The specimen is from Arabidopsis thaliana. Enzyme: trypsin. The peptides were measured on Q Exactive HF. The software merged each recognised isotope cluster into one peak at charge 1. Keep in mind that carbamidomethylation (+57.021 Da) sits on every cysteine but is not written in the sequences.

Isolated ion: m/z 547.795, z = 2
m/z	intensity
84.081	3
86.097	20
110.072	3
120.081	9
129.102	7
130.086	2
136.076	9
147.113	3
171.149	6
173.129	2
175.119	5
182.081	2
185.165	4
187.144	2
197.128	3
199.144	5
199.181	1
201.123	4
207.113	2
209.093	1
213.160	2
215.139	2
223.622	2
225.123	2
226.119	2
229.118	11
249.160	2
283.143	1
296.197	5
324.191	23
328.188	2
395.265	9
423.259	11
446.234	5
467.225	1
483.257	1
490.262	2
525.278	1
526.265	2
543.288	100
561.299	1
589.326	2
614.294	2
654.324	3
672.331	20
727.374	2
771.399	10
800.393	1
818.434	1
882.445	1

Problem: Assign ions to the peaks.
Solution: imm L/I (86.10); VV-CO internal (171.15); y1 (175.12); IV-CO internal (185.17); a2 (197.13); VV internal (199.14); VE-CO internal (201.12); b2-H2O (207.11); IV internal (213.16); b2 (225.12); VE internal (229.12); a3 (296.20); b3 (324.19); VVE internal (328.19); a4 (395.27); b4 (423.26); y4 (446.23); y5-H2O (525.28); y5-NH3 (526.27); y5 (543.29); y6-H2O (654.32); y6 (672.33); y7 (771.40)

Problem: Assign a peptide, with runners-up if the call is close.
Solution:
- (pyro)-QIVVEPPSSR: 99%

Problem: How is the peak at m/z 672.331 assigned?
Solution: m/z 672.331: y6, the last 6 residues (EPPSSR), charge 1+.